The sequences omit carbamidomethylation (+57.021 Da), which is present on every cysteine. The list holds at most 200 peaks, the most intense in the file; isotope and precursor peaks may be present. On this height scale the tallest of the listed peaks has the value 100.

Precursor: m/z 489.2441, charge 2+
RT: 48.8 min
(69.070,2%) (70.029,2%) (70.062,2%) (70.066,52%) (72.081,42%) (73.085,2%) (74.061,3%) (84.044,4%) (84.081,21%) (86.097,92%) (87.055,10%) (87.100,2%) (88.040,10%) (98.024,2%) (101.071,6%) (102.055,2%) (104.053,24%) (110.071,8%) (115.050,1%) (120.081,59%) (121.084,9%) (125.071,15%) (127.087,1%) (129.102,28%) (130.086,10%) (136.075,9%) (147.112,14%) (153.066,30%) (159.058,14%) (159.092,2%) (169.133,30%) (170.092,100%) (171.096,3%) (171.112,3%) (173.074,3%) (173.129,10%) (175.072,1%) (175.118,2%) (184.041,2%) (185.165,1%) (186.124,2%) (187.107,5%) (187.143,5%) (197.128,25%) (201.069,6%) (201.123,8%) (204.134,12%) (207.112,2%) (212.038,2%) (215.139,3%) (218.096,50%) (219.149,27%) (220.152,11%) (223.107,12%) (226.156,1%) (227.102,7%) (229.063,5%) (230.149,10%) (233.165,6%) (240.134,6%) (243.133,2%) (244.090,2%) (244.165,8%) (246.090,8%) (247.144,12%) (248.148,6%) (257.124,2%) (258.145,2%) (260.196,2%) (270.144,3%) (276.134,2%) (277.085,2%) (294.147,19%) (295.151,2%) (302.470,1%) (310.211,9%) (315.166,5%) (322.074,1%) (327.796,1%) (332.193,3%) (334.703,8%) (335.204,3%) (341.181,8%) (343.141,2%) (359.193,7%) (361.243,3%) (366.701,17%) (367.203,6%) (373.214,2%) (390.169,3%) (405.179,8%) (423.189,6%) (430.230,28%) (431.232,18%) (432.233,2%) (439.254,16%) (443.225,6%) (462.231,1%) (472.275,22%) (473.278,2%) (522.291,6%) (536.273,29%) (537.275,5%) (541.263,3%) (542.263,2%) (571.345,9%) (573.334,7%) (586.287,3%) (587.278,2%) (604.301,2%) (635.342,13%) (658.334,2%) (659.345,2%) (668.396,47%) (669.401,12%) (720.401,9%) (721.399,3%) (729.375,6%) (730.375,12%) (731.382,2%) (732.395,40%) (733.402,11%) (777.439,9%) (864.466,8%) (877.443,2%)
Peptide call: NMPVLEM[Oxidation]K, 0.99
PTMs: oxidation on M7
Formula: C41H72N10O13S2
Calculated mass: 976.4722 Da
Error: +1.5 ppm
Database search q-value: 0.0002
Measured neutral mass: 976.474 Da
Order not shown by the fragments: N1-M2
Fragment matches:
m/z 86.097: immonium L/I
m/z 70.066: immonium P
m/z 218.096: a2
m/z 668.396: y6-64
m/z 72.081: immonium V
m/z 732.395: y6
m/z 536.273: y4
m/z 129.102: y1-18
m/z 104.053: immonium M
m/z 472.275: y4-64
m/z 84.081: immonium K-17
m/z 294.147: y2
m/z 366.701: y6(2+)
m/z 439.254: internal PVLE
m/z 147.112: y1
m/z 635.342: y5
m/z 669.401: y6-64+i
m/z 733.402: y6+i
m/z 230.149: y2-64
m/z 130.086: y1-17
m/z 87.055: a1
m/z 310.211: internal PVL
m/z 571.345: y5-64
m/z 334.703: y6-64(2+)
m/z 246.090: b2
m/z 405.179: y3-18
m/z 359.193: y3-64
m/z 367.203: y6(2+)+i
m/z 423.189: y3
m/z 229.063: b2-17
m/z 537.275: y4+i
m/z 84.044: immonium E-18
m/z 586.287: internal PVLEM[Oxidation]
m/z 335.204: y6-64(2+)+i
m/z 390.169: internal LEM[Oxidation]
m/z 473.278: y4-64+i
m/z 102.055: immonium E
m/z 87.100: immonium L/I+i
m/z 343.141: b3
m/z 73.085: immonium V+i
m/z 295.151: y2+i

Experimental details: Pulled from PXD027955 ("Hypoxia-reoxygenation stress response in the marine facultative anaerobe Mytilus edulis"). Sample species: Mytilus edulis. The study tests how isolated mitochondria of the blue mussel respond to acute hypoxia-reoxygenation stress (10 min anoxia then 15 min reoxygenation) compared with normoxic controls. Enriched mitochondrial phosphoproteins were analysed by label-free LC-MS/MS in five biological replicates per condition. Experimental condition: material: digestive gland mitochondria; extract: phosphoprotein enrichment; treatment: hypoxia-reoxygenation (10 min anoxia, 15 min reoxygenation). The proteins underwent trypsin digestion. MS used: Q Exactive.